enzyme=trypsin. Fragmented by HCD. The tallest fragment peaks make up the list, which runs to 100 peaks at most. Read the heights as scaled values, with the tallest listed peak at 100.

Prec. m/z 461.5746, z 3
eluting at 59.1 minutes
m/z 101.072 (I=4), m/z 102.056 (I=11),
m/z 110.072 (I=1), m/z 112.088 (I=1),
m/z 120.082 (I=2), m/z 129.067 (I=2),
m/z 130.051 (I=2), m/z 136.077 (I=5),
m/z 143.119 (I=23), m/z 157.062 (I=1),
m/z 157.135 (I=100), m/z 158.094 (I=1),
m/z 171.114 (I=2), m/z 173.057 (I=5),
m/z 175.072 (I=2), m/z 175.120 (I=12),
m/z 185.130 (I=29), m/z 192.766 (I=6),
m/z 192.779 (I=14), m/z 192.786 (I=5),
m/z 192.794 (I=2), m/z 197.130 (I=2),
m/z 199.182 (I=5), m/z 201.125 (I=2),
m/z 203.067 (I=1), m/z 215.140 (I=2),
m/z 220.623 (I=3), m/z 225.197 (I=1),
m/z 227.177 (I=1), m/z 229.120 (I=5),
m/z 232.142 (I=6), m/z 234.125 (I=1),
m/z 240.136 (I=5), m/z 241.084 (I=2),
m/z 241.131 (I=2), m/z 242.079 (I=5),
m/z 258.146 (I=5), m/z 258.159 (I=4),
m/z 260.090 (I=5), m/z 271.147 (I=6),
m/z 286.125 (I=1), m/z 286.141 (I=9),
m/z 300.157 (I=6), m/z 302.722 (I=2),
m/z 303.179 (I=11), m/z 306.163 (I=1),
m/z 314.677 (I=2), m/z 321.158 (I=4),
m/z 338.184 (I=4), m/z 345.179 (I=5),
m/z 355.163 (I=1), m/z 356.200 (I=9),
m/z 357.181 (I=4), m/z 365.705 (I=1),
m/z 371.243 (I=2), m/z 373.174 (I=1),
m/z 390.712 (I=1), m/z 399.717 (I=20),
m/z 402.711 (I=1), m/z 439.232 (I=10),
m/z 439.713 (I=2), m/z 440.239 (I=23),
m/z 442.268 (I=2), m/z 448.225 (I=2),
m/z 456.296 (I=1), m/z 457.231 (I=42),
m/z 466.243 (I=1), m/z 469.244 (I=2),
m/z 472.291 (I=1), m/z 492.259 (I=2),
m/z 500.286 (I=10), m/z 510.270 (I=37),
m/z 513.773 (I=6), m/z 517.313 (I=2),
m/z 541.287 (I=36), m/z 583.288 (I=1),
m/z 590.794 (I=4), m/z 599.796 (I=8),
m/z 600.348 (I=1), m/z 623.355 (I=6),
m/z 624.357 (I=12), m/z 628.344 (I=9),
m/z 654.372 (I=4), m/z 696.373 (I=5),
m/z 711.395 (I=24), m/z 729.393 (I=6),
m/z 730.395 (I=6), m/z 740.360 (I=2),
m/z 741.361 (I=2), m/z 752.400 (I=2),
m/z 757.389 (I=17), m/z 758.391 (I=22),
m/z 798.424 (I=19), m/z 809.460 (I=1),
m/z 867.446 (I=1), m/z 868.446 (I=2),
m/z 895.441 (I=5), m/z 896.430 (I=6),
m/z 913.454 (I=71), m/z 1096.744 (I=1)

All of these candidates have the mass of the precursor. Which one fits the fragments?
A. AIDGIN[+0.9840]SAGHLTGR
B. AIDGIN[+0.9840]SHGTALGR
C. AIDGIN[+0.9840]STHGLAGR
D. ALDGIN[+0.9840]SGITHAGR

D
Matched b and y ions stand at 13 for A, 14 for B, 14 for C and 19 for D.

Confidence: 99%
Labelled peaks:
* 101.072 = AG-CO internal
* 110.072 = Imm-H
* 112.088 = Imm-R-NH3
* 129.067 = AG internal
* 143.119 = GI-CO internal
* 157.135 = a2
* 158.094 = y1-NH3
* 171.114 = GI internal
* 173.057 = DG internal
* 175.072 = N[+0.9840]S-CO internal
* 175.120 = y1
* 185.130 = b2
* 197.130 = IT-H2O internal
* 201.125 = LD-CO internal
* 203.067 = N[+0.9840]S internal
* 215.140 = IT internal
* 220.623 = y4++
* 229.120 = LD internal
* 232.142 = y2
* 240.136 = SGI-H2O internal
* 242.079 = N[+0.9840]SG-H2O internal
* 258.146 = SGI internal
* 260.090 = N[+0.9840]SG internal
* 271.147 = y5++
* 286.141 = LDG internal
* 300.157 = b3
* 303.179 = y3
* 356.200 = y7++
* 357.181 = b4
* 373.174 = GIN[+0.9840]S internal
* 390.712 = y8-H2O++
* 399.717 = y8++
* 440.239 = y4
* 448.225 = y9-H2O++
* 457.231 = y9++
* 513.773 = y10++
* 541.287 = y5
* 590.794 = y12-H2O++
* 599.796 = y12++
* 654.372 = y6
* 711.395 = y7
* 798.424 = y8
* 895.441 = y9-H2O
* 896.430 = y9-NH3
* 913.454 = y9